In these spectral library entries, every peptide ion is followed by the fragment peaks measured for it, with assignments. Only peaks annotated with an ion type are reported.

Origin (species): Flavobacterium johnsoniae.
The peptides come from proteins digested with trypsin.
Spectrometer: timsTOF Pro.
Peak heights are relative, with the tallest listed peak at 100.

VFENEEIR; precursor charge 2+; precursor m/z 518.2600
277.119	3 (FE internal)
288.201	2 (y2)
417.250	10 (y3)
468.728	4 (y7++)
509.250	5 (precursor-H2O++)
546.288	6 (y4)
642.324	4 (y5-H2O)
643.308	5 (y5-NH3)
660.331	57 (y5)
771.364	4 (y6-H2O)
772.346	11 (y6-NH3)
789.375	100 (y6)
919.416	9 (y7-NH3)
936.454	22 (y7)
Probability correct: 99%

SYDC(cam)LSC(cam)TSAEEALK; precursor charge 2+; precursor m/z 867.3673
331.236	7 (y3)
366.127	17 (b3)
462.199	6 (LSC(cam)T internal)
521.186	6 (C(cam)LSC(cam) internal)
526.154	6 (b4)
589.320	30 (y5)
611.252	23 (a5)
621.234	17 (b5-H2O)
639.245	11 (b5)
660.348	9 (y6)
684.802	11 (y12++)
708.263	5 (b6-H2O)
726.277	12 (b6)
733.820	8 (y13-NH3++)
747.387	14 (y7)
814.858	8 (y14-H2O++)
848.430	44 (y8)
858.360	24 (precursor-H2O++)
969.343	7 (b8-H2O)
1008.464	21 (y9)
1095.492	30 (y10)
1096.498	32 (y10 iso1)
1208.585	6 (y11)
1403.522	5 (b12)
1733.735	100 (precursor)
Probability correct: 99%

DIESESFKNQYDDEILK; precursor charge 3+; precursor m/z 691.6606
373.277	3 (y3)
502.323	12 (y4)
556.233	11 (b5-H2O)
617.351	25 (y5)
633.318	8 (y10++)
685.648	9 (precursor-H2O+++)
706.860	13 (y11++)
732.370	13 (y6)
741.867	22 (y12-NH3++)
750.379	19 (y12++)
806.391	7 (y13-NH3++)
849.906	7 (y14-NH3++)
858.417	8 (y14++)
895.450	3 (y7)
913.931	16 (y15-H2O++)
1844.853	100 (y15)
Probability correct: 99%

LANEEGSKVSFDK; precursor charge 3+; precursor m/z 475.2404
402.199	17 (EGSK internal)
409.204	22 (y3)
489.751	11 (y9-H2O++)
496.239	85 (y4)
554.765	29 (y10-NH3++)
563.272	36 (y10++)
595.311	89 (y5)
611.780	24 (y11-NH3++)
620.290	54 (y11++)
655.816	37 (y12++)
723.413	9 (y6)
867.446	73 (y8)
996.498	100 (y9)
1125.555	24 (y10)
1292.597	50 (y12-H2O)
Probability correct: 99%